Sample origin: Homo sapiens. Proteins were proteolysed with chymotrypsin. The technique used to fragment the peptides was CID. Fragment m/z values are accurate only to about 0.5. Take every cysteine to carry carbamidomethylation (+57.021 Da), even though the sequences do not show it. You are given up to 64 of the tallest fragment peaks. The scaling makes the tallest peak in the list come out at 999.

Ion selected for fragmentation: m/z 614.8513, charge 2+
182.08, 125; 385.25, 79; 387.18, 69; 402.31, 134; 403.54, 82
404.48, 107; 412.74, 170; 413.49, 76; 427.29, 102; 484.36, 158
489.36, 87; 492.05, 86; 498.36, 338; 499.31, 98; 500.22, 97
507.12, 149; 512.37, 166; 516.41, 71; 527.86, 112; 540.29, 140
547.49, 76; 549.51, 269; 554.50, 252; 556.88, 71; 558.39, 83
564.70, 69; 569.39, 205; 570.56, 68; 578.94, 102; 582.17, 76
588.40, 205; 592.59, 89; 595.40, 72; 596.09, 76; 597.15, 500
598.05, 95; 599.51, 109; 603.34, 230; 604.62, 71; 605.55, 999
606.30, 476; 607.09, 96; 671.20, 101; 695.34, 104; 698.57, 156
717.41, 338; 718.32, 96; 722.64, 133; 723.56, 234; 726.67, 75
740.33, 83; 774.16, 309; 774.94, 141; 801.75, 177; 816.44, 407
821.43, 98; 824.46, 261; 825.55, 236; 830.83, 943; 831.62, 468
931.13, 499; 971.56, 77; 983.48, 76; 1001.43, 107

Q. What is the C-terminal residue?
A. L/I, leucine or isoleucine.

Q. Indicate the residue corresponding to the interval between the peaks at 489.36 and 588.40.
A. The residue mass of valine (V) is 99.07, which matches the gap of 99.04.

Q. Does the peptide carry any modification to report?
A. None.

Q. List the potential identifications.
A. TPTLVEVSRNL
Conf.: confident
Close rivals: none

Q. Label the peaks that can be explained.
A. 402.31 -> y3 | 484.36 -> a5 | 489.36 -> y4 | 512.37 -> b5 | 549.51 -> b10++ | 588.40 -> y5 | 605.55 -> precursor-H2O++ | 717.41 -> y6 | 718.32 -> y6 13C | 740.33 -> b7 | 816.44 -> y7 | 983.48 -> b9

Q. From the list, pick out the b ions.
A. b5, b7, b9 and b10.

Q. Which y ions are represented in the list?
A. y3, y4, y5, y6 and y7.